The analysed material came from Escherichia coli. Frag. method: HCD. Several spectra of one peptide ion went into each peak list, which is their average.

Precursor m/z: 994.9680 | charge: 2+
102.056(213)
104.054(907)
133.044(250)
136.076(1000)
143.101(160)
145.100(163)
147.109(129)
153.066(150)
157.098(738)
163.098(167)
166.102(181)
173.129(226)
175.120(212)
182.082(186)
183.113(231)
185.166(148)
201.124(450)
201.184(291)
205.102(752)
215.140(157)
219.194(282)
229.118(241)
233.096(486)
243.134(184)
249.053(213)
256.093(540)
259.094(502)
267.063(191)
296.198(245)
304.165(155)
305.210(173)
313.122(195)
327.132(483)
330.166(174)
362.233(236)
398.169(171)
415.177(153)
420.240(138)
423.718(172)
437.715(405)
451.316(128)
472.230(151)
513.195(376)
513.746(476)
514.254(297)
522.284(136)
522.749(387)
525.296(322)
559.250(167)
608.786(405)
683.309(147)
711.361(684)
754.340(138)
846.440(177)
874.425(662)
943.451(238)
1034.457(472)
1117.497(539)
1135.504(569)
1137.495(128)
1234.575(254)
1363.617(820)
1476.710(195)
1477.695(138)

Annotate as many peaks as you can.
- 182.082: y1
- 313.122: y2
- 362.233: b1
- 525.296: b2
- 711.361: b4
- 874.425: b5
- 1034.457: b6
- 1135.504: b7
- 1234.575: b8
- 1363.617: b9
- 1476.710: b10
- 1117.497: b7-18
- 846.440: a5
- 330.166: TVE internal
- 513.195: YEGY internal
- 102.056: E immonium
- 104.054: M immonium
- 133.044: C(cam) immonium
- 136.076: Y immonium
- 305.210: whole tag
- 1477.695: b10 13C

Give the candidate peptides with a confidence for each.
[iTRAQ8plex]-GYEGYC[Carbamidomethyl]TVELVTMY (99%)

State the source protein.
Fructoselysine 3-epimerase (frlC, P45541), residues 239 to 252.

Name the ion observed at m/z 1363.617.
The signal at m/z 1363.617 is annotated b9: the first 9 residues (GYEGYCTVE), charge 1+.

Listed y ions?
y1 and y2.